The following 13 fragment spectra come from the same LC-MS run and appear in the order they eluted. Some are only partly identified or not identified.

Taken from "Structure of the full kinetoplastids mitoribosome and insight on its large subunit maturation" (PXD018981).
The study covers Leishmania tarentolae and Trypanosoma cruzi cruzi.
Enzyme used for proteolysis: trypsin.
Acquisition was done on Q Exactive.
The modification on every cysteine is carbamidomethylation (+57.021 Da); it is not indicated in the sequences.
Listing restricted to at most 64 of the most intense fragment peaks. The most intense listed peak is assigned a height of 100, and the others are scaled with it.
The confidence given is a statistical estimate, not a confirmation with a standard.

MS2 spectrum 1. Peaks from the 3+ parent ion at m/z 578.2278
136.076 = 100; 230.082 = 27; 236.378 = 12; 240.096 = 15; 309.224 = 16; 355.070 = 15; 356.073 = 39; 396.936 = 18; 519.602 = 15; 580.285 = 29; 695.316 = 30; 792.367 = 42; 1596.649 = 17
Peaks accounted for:
imm Y 136.076
y4 580.285
y5 695.316
y6 792.367
Interpretation: YM[+15.9949]GHSM[+15.9949]SDPDNQYR - 60%

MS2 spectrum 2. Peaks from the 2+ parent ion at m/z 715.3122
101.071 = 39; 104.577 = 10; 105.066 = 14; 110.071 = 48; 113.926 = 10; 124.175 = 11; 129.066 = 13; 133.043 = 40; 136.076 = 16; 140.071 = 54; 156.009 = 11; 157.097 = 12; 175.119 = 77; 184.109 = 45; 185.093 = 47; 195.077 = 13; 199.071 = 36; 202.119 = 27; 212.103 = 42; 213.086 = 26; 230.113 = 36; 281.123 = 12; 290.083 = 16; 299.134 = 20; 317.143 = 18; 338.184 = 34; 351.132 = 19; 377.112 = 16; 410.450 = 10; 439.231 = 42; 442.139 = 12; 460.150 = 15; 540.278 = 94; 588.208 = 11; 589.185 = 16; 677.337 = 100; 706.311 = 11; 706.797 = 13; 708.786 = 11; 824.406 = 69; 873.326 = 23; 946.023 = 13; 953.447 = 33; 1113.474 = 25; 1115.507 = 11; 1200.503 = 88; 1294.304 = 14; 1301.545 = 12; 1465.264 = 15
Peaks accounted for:
a1 101.071
imm H 110.071
imm C(cam) 133.043
imm Y 136.076
y1 175.119
a2 202.119
b2-H2O 212.103
b2-NH3 213.086
b2 230.113
b3-H2O 299.134
b3 317.143
y2 338.184
internal SCE 377.112
y3 439.231
b4-NH3 460.150
y4 540.278
b5-H2O 588.208
b5-NH3 589.185
y5 677.337
prec-H2O²⁺ 706.311
prec-NH3²⁺ 706.797
y6 824.406
b7-NH3 873.326
y7 953.447
y8 1113.474
y9 1200.503
y10 1301.545
Interpretation: QTSCEFHTTYR - 99%
Calculated mass: 1428.6092 Da
Share of listed intensity explained: 71%
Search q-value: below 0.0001
Protein: Uncharacterized protein (LtaPh_3300100, A0A640KW45)

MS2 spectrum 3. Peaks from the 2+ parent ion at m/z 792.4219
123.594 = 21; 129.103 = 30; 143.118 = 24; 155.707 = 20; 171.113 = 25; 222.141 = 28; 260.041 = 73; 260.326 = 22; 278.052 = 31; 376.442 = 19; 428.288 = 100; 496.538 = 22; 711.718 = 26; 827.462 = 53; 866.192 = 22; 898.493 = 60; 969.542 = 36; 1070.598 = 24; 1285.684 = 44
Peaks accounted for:
y1-H2O 129.103
a2 143.118
b2 171.113
y4 428.288
y9 827.462
y10 898.493
y11 969.542
y12 1070.598
y15 1285.684
Interpretation: VAQGGTTAAAEGAAPLAK - 90%
Calculated mass: 1582.8315 Da
Share of listed intensity explained: 58%
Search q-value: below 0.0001
Protein: Ribosomal protein l7/l12-like protein (LtaPh_3133300, A0A640KPU9)

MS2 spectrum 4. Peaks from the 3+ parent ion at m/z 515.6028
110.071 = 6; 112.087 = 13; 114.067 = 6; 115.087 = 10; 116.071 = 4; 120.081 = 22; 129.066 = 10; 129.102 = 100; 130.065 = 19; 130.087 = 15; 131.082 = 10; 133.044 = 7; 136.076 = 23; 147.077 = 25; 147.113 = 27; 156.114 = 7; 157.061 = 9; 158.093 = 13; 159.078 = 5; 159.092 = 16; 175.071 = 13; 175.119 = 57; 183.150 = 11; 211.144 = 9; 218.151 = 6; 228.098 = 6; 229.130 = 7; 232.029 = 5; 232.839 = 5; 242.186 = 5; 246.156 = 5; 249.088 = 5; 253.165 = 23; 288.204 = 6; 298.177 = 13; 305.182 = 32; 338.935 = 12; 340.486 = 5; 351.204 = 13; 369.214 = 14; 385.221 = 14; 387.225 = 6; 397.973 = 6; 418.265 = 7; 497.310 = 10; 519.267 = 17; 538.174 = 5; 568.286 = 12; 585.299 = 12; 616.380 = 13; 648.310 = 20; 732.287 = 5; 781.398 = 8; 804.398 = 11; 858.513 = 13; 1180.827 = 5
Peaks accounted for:
imm R-NH3 112.087
y1-NH3 158.093
imm W 159.092
y1 175.119
y2-NH3 229.130
y2 246.156
b2-NH3 253.165
b3 385.221
y4 519.267
b5 585.299
y5 648.310
b7-NH3 781.398
y7 804.398
Interpretation: LRDAERGVESWAR - 99%
Calculated mass: 1543.7855 Da
Share of listed intensity explained: 28%
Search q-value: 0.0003
Protein: Enoyl-CoA hydratase/isomerase domain-containing protein (LtaPh_3633800, A0A640KUU3)

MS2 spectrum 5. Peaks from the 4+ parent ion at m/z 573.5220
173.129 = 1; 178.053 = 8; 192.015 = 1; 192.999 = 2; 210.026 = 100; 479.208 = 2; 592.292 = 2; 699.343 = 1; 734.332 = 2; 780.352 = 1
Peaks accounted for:
b4-H2O 479.208
b5-H2O 592.292
y7 734.332
b7-H2O 780.352
Interpretation: EMVHLMGSSASLGEKGEGNTEK - 60%

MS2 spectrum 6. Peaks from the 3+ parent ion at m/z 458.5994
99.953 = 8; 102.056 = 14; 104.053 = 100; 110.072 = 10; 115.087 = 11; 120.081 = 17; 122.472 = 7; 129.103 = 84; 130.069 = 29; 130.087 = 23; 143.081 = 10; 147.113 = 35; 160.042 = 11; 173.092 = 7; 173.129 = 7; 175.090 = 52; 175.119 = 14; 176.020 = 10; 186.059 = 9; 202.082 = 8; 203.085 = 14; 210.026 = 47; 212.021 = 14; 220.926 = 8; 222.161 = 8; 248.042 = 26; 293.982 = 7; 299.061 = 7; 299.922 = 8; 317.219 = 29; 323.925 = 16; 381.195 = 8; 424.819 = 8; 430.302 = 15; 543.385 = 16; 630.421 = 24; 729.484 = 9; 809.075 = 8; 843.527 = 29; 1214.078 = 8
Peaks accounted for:
imm E 102.056
imm M 104.053
internal AA-CO 115.087
y1-H2O 129.103
y1-NH3 130.087
internal AA 143.081
y1 147.113
a2 175.090
b2 203.085
y3 317.219
y4 430.302
y5 543.385
y6 630.421
y7 729.484
y8 843.527
Interpretation: MAAEKNVSLIGIK - 99%
Calculated mass: 1372.7748 Da
Share of listed intensity explained: 60%
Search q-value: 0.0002
Protein: Dihydrolipoamide acetyltransferase component of pyruvate dehydrogenase complex (LtaPh_3627200, A0A640KUM4)

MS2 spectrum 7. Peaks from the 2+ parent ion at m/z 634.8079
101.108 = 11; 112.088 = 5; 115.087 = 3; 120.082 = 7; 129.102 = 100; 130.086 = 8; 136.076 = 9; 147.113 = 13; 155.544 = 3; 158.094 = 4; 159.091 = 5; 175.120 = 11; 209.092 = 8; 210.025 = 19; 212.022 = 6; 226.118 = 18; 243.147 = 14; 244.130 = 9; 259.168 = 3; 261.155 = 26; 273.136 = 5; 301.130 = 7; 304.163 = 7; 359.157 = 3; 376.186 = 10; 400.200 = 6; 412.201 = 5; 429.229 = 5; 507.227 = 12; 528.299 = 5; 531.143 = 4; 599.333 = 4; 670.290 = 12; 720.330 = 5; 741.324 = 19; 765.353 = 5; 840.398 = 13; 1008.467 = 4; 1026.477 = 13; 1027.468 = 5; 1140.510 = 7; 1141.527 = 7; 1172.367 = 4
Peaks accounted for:
a1 101.108
y1-H2O 129.102
y1-NH3 130.086
imm Y 136.076
y1 147.113
imm W 159.091
b2-NH3 226.118
b2 243.147
y2-NH3 244.130
y2 261.155
internal NW-CO 273.136
internal NW 301.130
y3-NH3 359.157
y3 376.186
internal NWV 400.200
b3-NH3 412.201
b3 429.229
y4 507.227
b4 528.299
b5 599.333
y5 670.290
y6 741.324
y7 840.398
b8 1008.467
y8 1026.477
y9 1140.510
Interpretation: KNWVAYMDNK - 99%
Calculated mass: 1267.6019 Da
Share of listed intensity explained: 77%
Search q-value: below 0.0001
Protein: Uncharacterized protein (LtaPh_2206691, A0A640KGV0)

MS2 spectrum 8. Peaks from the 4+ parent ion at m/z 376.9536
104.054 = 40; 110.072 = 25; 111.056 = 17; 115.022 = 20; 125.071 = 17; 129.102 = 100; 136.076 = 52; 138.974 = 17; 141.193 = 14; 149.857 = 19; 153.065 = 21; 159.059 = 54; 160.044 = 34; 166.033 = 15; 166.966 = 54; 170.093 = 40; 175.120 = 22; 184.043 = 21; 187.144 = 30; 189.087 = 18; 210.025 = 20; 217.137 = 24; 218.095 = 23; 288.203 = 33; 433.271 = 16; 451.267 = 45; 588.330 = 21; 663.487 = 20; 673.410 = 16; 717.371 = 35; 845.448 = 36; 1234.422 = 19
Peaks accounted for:
imm M 104.054
imm H 110.072
imm Y 136.076
y1 175.120
a2 218.095
y2 288.203
y3 451.267
y4 588.330
y5 717.371
Interpretation: NMLSTIKEHYLR - 99%
Calculated mass: 1503.7868 Da
Share of listed intensity explained: 32%
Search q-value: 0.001
Protein: Large ribosomal subunit protein uL29m (LtaPh_0402500, A0A640K7U3)

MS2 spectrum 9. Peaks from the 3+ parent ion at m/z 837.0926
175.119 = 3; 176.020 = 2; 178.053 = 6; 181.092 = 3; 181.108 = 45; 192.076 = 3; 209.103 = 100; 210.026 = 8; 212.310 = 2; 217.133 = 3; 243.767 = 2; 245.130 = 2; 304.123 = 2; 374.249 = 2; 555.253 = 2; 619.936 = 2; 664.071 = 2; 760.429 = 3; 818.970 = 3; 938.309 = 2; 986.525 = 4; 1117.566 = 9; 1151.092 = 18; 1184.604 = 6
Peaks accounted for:
y1 175.119
a2 181.108
b2 209.103
internal PF-CO 217.133
internal PF 245.130
y7 760.429
y9 986.525
y10 1117.566
y20²⁺ 1151.092
Interpretation: HAPFEVQQLRADMPESAVLNTR - 60%

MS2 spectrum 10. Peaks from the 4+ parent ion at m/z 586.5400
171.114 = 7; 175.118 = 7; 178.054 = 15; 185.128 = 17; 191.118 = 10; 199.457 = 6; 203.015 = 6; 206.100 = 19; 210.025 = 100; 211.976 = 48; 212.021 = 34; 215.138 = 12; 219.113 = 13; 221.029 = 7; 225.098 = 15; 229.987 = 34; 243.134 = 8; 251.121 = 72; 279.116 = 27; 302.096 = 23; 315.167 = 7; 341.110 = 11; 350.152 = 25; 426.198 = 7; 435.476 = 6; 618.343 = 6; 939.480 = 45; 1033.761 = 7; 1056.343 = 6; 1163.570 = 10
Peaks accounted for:
y1 175.118
a2 251.121
b2 279.116
internal EDG 302.096
b3 350.152
y5 618.343
y8 939.480
y10 1163.570
Interpretation: MFALEDGGIFVSHPSHAQIMR - 90%
Calculated mass: 2342.1300 Da
Share of listed intensity explained: 35%
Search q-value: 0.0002
Protein: Uncharacterized protein (LtaPh_3634500, A0A640KUI5)

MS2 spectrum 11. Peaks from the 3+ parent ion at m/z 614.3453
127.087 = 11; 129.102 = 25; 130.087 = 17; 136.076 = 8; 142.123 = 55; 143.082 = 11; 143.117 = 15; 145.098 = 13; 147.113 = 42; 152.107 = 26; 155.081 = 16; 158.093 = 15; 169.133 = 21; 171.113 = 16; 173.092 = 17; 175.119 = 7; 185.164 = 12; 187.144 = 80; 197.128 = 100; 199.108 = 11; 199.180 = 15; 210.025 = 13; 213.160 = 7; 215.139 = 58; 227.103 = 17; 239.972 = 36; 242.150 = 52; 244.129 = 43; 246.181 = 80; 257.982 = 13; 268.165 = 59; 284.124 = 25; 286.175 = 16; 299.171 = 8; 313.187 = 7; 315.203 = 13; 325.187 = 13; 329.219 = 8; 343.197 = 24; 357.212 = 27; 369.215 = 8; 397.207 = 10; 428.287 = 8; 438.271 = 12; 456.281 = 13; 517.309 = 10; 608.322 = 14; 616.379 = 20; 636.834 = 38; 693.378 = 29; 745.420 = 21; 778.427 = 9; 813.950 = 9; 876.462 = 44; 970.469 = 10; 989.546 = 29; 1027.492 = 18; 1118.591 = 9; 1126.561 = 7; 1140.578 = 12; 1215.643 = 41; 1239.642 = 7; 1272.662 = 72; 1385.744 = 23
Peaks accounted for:
internal GP-CO 127.087
y1-H2O 129.102
y1-NH3 130.087
internal AA 143.082
internal AV-CO 143.117
internal TA-CO 145.098
y1 147.113
internal GP 155.081
internal AV 171.113
internal TA 173.092
internal VL-CO 185.164
a2 187.144
b2-H2O 197.128
internal PE-CO 199.108
internal VL 213.160
b2 215.139
internal PE 227.103
internal AAV 242.150
internal TAA 244.129
y2 246.181
b3-H2O 268.165
internal GPE 284.124
b3 286.175
a4 329.219
y3-H2O 343.197
b4 357.212
internal LGPE 397.207
a5 428.287
b5-H2O 438.271
b5 456.281
y4 517.309
y10²⁺ 608.322
y5 616.379
y11²⁺ 636.834
y12²⁺ 693.378
y6 745.420
y14²⁺ 778.427
y15²⁺ 813.950
y7 876.462
y8 989.546
y9 1118.591
y10 1215.643
y11 1272.662
y12 1385.744
Interpretation: LTAAVLGPELMEVRDVK - 99%
Calculated mass: 1840.0128 Da
Share of listed intensity explained: 79%
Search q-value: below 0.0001
Protein: Uncharacterized protein (LtaPh_1612200, A0A640KCQ4)

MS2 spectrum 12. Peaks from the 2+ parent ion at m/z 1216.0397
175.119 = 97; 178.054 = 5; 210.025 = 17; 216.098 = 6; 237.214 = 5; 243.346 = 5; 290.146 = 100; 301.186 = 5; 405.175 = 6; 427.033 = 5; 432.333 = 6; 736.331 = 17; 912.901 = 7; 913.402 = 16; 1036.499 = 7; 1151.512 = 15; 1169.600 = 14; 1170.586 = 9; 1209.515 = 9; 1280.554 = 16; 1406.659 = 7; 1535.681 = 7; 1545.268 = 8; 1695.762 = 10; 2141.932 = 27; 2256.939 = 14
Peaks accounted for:
y1 175.119
b3 216.098
y2 290.146
y3 405.175
y6 736.331
y15²⁺ 912.901
b9 1036.499
b10 1151.512
y10 1209.515
y11 1280.554
b13 1406.659
b15 1695.762
b19 2141.932
b20 2256.939
Interpretation: SAGLYDWSRDAALCESMLDDR - 99%
Calculated mass: 2430.0580 Da
Share of listed intensity explained: 77%
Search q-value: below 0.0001
Protein: Uncharacterized protein (LtaPh_2706400, A0A640KK59)

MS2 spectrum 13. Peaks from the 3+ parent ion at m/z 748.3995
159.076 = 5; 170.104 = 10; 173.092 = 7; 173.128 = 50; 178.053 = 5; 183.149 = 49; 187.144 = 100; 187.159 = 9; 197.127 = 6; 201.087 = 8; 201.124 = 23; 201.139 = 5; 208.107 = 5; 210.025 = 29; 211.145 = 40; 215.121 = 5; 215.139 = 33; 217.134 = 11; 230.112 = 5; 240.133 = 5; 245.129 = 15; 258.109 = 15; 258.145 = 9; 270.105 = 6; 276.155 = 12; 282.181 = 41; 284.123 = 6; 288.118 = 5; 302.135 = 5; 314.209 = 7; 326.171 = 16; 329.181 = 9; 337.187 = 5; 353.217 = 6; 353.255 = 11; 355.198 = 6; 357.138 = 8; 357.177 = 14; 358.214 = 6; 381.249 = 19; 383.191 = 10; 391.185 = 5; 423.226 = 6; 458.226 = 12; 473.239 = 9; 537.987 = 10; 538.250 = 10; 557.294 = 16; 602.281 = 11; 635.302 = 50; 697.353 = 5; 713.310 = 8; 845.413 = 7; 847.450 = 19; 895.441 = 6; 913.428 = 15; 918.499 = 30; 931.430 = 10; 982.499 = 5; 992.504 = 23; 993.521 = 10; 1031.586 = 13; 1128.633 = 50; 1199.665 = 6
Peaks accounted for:
a2 173.128
b2 201.124
y2-H2O 258.145
y2 276.155
internal LAP 282.181
internal SAE 288.118
y5²⁺ 326.171
b3 329.181
internal APLA 353.217
internal VQE 357.177
internal PLAV 381.249
y3 423.226
b4 458.226
internal PLDF 473.239
y4 538.250
b5 557.294
internal PLDFE 602.281
b7-H2O 697.353
y7 847.450
b9-H2O 913.428
y8 918.499
b9 931.430
y9 1031.586
y10 1128.633
y11 1199.665
Interpretation: TVQEVSAESLAPLAVPLDFEK - 99%
Calculated mass: 2242.1733 Da
Share of listed intensity explained: 43%
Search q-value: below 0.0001
Protein: Enoyl-CoA hydratase/isomerase domain-containing protein (LtaPh_3633800, A0A640KUU3)